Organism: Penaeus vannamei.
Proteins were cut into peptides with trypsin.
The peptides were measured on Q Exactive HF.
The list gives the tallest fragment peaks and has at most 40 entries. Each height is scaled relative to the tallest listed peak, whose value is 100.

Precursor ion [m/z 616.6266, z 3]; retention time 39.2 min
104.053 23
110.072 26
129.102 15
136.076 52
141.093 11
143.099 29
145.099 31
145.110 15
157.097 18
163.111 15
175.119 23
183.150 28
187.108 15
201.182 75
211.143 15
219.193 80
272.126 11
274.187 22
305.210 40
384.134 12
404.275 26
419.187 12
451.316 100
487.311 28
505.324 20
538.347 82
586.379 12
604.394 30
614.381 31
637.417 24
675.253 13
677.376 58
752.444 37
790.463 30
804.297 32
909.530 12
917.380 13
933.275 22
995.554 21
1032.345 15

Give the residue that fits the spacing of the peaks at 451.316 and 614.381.
Gap: 163.065 | Match: tyrosine (Y) | Residue mass: 163.063

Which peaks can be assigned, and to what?
451.316,y1
614.381,y2
384.134,b3
675.253,b5
804.297,b6
917.380,b7
104.053,M immonium
110.072,H immonium
136.076,Y immonium
305.210,intact tag

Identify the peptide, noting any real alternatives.
MHDYQELMDAYK[+304.2054] (99%)

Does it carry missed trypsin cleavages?
It has none.